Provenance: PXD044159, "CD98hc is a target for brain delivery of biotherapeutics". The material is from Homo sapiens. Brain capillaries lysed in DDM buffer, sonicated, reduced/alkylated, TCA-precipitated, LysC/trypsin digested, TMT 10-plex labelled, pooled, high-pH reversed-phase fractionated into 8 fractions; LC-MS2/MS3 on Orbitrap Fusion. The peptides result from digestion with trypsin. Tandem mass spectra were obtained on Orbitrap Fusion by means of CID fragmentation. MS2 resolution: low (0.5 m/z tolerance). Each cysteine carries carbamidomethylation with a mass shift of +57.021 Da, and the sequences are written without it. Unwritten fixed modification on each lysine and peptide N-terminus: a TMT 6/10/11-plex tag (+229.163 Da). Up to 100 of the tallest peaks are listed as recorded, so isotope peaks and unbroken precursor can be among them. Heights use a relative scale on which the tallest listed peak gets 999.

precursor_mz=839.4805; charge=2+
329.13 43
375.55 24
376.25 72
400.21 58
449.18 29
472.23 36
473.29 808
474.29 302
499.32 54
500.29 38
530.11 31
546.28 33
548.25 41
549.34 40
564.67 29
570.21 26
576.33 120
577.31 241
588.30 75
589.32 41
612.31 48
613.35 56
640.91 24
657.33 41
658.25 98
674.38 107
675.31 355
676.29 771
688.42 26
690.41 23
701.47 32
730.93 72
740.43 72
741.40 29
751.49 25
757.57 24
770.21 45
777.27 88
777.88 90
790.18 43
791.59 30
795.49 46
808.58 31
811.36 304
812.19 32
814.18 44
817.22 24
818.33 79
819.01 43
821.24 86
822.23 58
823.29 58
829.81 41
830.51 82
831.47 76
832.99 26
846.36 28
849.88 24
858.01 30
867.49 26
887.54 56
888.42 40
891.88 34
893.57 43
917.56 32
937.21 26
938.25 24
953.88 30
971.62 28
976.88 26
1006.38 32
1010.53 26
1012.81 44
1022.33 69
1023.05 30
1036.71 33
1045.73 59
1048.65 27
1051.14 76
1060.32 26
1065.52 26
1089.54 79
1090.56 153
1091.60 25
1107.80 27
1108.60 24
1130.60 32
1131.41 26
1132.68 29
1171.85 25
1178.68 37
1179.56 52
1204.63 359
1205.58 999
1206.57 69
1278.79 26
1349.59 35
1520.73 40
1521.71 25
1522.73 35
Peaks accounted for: 329.13 b_1; 376.25 y_1; 400.21 b_2; 473.29 y_2; 474.29 y_2 isotope; 499.32 b_3; 588.30 y_3; 612.31 b_4; 675.31 y_10²⁺; 740.43 b_5; 741.40 b_5 isotope; 887.54 b_6; 888.42 b_6 isotope; 1065.52 y_7; 1089.54 b_8; 1178.68 y_8; 1204.63 b_9
Top hit: VAVIQFSDDPK at M+1
Conf.: low
Other possibilities: VAVIQ(deam)FSDDPK [very low]
Deamidation and a 13C precursor both add about 1 Da.
Observed mass: 1676.946 Da (M+1 peak)